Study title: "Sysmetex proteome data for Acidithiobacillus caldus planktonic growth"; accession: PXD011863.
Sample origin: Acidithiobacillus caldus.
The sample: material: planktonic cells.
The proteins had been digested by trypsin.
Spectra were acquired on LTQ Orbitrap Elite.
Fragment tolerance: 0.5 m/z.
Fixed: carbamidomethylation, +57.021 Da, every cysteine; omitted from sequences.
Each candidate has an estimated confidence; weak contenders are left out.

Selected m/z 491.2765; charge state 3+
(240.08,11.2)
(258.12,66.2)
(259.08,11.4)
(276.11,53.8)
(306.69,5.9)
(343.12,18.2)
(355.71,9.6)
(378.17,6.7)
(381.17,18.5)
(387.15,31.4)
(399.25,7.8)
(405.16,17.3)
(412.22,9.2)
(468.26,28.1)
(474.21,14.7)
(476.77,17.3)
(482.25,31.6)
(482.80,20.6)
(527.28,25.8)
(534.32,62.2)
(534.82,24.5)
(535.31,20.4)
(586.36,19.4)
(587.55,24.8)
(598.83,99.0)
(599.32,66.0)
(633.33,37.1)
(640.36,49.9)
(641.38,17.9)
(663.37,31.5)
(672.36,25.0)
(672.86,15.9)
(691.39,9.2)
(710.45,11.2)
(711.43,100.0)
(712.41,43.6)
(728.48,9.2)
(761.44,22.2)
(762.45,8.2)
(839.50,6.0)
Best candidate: LREQLAKIDEEK
Est. probability: 0.99
Close rivals: none
PTMs: none | Molecular formula: C63H110N18O22 | Explained intensity: 58% | Protein: Uncharacterized protein (BAE27_02405, A0A1E7YYU1) | Organism: Acidithiobacillus caldus
Fragment ions: 711.43 = b6 | 598.83 = b10++ | 534.32 = b9++ | 276.11 = y2 | 640.36 = b5 | 712.41 = b6 iso1 | 633.33 = y5 | 663.37 = b11++ | 468.26 = b8-NH3++ or b8-H2O++ | 527.28 = b4 | 761.44 = y6 | 381.17 = y6++ or b3-H2O | 641.38 = b5 iso1 | 476.77 = b8++ | 405.16 = y3 | 762.45 = y6 iso1 | 399.25 = b3 | 839.50 = b7